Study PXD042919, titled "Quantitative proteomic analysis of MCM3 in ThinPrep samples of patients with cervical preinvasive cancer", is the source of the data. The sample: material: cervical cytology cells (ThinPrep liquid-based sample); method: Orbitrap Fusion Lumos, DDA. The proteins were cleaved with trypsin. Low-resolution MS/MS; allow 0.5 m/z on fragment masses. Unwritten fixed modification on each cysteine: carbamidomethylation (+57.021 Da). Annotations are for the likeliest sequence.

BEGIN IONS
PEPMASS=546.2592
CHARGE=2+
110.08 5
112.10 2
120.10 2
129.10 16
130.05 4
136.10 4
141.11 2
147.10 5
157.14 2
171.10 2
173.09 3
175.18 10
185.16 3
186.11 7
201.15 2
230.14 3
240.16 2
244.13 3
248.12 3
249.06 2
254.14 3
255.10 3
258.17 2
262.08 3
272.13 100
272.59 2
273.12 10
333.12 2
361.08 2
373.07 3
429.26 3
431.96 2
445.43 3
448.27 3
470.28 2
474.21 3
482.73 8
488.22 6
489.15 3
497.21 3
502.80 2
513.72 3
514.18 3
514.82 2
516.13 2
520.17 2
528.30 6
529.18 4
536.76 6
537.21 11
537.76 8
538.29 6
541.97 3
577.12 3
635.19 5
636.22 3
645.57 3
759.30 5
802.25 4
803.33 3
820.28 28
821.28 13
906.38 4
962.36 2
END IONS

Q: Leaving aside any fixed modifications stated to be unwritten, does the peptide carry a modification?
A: No, none to report.

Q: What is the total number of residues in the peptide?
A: Its length is 9 residues.

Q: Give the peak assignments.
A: 120.10 is immonium F | 157.14 is y1-H2O | 175.18 is y1 | 186.11 is b2 | 254.14 is y2-H2O | 255.10 is y2-NH3 | 272.13 is y2 | 333.12 is b3 | 448.27 is b4 | 497.21 is y4-H2O | 537.21 is precursor-H2O(2+) | 577.12 is b5 | 759.30 is y6 | 802.25 is b7-H2O | 820.28 is b7 | 821.28 is b7 M+1 | 906.38 is y7

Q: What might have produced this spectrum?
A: ANFDEKDPR
Match confidence: almost certain, 99%

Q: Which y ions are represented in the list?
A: y1, y2, y6 and y7.

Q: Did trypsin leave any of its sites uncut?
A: 1, on the C-terminal side of K6.

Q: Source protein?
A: Rab GDP dissociation inhibitor beta (GDI2, P50395), residues 148 to 156.